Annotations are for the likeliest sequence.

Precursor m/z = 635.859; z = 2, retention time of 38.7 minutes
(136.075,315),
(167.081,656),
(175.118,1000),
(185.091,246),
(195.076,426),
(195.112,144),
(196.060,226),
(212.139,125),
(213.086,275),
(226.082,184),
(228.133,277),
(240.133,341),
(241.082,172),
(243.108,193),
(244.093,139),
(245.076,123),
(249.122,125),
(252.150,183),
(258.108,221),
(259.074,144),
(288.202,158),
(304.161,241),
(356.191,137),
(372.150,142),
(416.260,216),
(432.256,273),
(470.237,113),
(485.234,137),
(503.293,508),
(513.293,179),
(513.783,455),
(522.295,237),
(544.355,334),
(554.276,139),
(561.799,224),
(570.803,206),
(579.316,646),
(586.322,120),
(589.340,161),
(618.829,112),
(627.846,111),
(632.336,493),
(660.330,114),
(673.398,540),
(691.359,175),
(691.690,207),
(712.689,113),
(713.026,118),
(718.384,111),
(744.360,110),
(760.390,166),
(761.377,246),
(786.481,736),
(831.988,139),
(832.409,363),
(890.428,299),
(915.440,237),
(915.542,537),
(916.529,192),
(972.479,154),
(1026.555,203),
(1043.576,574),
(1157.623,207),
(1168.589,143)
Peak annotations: 175.118 = y1, 786.481 = y6, 579.316 = y9++, 1043.576 = y8, 673.398 = y5, 513.783 = y8-NH3++, 544.355 = y4, 228.133 = b2, 522.295 = y8++, 258.108 = internal QE, 416.260 = y3, 1157.623 = y9, 570.803 = y9-NH3++, 1026.555 = y8-NH3, 243.108 = internal NQ, 513.293 = y8-H2O++, 288.202 = y2, 372.150 = internal NQE, 356.191 = b3, 485.234 = b4
Interpretation: INQEIEKQLR
Confidence: 0.99
Alternative assignments: -
Modified residues: none; Formula: C54H95N17O18; Calculated mass: 1269.7041 Da; Share of listed intensity explained: 41%; Bonds covered: 9 of 9; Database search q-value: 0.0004

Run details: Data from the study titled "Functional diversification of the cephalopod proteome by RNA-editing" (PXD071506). Species in the dataset: Homo sapiens and Doryteuthis pealeii. Multi-protease digestion for abundance proteomics, phosphopeptide enrichment, and solvent-shift protein stability assays; LC-MS/MS on an Orbitrap Exploris 480. The protease used was trypsin. Spectra were recorded on Orbitrap Exploris 480 using HCD fragmentation.